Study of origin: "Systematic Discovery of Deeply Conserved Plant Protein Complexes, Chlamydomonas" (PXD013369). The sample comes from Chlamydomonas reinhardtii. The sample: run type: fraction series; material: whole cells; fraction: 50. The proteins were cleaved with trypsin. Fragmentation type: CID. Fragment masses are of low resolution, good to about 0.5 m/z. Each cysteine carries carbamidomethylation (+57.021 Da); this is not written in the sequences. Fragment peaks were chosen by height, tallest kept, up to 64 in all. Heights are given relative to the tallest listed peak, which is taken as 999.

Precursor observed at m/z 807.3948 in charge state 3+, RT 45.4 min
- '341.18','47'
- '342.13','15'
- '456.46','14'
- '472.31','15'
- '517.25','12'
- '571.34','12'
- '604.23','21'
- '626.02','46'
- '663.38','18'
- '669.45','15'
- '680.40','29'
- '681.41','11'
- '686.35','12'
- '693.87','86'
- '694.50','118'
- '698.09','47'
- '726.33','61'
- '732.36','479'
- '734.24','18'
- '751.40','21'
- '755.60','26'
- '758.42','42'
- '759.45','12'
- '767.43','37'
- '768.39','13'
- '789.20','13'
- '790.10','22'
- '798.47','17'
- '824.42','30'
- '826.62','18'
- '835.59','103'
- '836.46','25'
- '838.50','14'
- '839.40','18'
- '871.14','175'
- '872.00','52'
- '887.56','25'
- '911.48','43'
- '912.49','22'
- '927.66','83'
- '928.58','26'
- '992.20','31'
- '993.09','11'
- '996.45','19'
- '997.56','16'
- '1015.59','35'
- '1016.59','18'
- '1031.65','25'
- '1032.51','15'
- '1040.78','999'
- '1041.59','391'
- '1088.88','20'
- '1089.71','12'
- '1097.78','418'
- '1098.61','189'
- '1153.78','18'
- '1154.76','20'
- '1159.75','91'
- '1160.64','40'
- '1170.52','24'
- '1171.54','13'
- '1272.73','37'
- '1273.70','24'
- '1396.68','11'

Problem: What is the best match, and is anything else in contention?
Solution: LLNPELACDGSPEISGPVCVHR
Reliability: 99%

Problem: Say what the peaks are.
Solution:
ion	m/z
y19++	1040.78
y20+++	732.36
y20++	1097.78
y16++	871.14
y15++	835.59
y17++	927.66
y13++	698.09
b3	341.18
y11++	626.02
y6	767.43
y18++	992.20
y7	824.42
b6	680.40
y19-H2O++	1031.65
b11	1170.52
b15-H2O++	790.10
b7	751.40
b11 iso1	1171.54
y6 iso1	768.39
b13	1396.68
b6 iso1	681.41